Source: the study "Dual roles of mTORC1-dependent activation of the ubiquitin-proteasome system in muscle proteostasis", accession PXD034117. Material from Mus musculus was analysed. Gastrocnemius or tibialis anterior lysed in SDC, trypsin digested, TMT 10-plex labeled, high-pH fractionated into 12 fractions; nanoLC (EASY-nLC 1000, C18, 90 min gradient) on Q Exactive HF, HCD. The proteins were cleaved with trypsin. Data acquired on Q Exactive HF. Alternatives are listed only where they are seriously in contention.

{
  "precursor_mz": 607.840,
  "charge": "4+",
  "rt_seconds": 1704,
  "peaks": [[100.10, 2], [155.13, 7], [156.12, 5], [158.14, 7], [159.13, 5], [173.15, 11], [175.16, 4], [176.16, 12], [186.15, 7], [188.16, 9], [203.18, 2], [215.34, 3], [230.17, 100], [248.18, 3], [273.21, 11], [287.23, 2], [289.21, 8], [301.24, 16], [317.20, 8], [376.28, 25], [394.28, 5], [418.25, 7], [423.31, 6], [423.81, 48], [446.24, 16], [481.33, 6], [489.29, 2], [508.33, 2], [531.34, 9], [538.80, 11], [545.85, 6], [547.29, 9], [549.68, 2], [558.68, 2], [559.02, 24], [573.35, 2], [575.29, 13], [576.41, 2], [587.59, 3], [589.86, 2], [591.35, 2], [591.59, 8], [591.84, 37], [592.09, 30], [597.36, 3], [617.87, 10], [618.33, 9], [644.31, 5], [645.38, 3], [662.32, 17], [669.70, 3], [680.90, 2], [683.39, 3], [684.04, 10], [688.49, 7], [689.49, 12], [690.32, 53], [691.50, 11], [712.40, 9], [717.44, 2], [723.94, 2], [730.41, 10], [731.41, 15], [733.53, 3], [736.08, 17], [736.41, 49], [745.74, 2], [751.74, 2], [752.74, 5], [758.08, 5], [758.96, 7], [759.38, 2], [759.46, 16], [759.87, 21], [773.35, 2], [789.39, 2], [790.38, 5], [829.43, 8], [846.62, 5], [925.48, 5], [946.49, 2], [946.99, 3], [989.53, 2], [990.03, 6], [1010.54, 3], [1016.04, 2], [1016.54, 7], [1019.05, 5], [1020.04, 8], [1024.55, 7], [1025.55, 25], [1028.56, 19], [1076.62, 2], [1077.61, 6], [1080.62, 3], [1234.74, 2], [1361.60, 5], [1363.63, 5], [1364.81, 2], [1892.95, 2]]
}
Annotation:
376.28 → y1+
733.53 → y2+
846.62 → y3+
423.81 → y3++
481.33 → y4++
545.85 → y5++
1234.74 → y7+
617.87 → y7++
531.34 → y8+++
317.20 → b1+
446.24 → b2+
575.29 → b3+
690.32 → b4+
773.35 → b5-CH4SO+
289.21 → a1+
418.25 → a2+
547.29 → a3+
662.32 → a4+
591.84 → prec-CH4SO++++
230.17 → intact tag
592.09 → prec-CH4SO++++ M+1
Suggested sequence: [TMT6plex]-SEEDM[Oxidation]K[TMT6plex]GSEDLK[TMT6plex]K[TMT6plex]
P(correct): 0.90
Molecular formula: C92[13C]16H182N20[15N]4O35S; Calculated mass: 2427.3338 Da; Share of listed intensity explained: 43%; Taxon: Mus musculus; Precursor neutral mass: 2427.331 Da